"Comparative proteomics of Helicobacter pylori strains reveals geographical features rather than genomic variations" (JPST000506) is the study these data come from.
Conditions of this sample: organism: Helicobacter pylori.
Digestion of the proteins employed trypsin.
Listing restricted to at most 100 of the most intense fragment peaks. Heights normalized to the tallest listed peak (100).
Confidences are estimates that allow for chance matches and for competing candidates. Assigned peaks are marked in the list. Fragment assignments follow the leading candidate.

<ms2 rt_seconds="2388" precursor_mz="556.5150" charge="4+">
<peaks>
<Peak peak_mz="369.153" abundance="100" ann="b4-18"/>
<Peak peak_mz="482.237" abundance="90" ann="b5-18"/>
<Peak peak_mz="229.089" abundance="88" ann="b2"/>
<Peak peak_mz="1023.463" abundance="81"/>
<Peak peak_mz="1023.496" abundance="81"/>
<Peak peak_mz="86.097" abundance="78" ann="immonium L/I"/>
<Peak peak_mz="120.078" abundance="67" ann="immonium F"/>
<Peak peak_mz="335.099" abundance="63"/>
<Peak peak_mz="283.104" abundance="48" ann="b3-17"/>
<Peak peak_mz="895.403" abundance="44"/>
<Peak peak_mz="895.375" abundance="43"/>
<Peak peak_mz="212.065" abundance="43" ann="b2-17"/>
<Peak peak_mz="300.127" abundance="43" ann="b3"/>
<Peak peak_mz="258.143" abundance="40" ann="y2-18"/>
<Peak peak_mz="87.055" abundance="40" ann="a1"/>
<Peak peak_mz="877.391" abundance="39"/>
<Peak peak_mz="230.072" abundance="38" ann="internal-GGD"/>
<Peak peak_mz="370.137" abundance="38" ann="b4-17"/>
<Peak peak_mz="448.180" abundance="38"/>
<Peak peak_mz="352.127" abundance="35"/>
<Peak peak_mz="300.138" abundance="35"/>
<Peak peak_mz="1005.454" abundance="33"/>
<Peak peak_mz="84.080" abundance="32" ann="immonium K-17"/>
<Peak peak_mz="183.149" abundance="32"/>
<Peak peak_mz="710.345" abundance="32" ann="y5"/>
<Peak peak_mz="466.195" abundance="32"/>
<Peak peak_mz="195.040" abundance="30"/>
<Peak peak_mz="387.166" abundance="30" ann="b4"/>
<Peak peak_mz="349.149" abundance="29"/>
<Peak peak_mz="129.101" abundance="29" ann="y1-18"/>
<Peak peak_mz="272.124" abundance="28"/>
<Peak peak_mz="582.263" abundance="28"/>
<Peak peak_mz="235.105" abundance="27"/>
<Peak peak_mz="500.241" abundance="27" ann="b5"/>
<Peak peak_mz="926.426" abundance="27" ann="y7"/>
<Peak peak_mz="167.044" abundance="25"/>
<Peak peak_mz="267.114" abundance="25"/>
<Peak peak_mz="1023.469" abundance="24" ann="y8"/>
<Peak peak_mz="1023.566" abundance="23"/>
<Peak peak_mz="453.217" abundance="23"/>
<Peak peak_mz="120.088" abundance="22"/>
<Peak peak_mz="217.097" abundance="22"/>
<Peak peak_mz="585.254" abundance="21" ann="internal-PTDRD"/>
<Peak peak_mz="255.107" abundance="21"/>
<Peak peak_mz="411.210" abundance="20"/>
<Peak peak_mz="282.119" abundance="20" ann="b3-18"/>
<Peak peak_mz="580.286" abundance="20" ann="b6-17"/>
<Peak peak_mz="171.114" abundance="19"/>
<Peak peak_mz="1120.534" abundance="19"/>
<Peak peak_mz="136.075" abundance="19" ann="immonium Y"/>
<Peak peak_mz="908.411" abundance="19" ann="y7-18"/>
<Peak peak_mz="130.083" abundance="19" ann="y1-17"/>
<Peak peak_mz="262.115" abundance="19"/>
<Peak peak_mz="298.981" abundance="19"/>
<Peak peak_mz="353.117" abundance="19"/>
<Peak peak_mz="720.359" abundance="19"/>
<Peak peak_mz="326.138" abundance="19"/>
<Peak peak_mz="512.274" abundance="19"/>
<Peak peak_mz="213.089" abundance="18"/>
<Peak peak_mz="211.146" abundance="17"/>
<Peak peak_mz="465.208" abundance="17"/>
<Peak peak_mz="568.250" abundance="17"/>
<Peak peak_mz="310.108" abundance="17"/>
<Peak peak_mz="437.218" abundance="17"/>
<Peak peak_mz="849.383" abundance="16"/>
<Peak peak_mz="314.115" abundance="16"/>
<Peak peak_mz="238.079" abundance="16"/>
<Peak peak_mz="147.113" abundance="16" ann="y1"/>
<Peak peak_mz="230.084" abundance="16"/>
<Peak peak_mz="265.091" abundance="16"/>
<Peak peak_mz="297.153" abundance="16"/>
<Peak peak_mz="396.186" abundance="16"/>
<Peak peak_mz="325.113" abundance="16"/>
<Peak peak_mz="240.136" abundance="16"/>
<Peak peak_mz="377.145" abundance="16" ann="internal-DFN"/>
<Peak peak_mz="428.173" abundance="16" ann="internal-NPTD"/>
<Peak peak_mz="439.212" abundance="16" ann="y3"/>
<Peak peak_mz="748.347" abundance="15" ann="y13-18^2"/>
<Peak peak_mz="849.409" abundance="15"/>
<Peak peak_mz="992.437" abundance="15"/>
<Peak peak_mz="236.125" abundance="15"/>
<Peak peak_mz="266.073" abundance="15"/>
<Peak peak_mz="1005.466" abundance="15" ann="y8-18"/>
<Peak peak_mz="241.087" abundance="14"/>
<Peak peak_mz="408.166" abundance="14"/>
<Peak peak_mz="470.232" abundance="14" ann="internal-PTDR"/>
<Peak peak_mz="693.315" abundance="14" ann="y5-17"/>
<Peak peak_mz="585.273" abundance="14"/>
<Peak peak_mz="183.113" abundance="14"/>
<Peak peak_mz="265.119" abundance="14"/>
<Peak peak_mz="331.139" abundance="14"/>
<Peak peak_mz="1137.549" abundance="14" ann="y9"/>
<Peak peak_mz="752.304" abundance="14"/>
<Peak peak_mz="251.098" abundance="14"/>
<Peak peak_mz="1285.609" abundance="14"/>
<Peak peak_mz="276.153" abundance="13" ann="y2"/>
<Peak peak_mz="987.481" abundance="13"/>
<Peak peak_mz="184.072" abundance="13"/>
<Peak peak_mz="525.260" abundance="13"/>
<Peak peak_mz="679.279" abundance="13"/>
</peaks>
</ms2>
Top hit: NNASLPLGGDFNPTDRDYEK (confidence 0.99)
Elemental formula: C95H143N27O35
Monoisotopic mass: 2222.0240 Da
Observed mass: 2222.031 Da
Residues the ladder does not order: P6-F11, T14-D15, R16-D17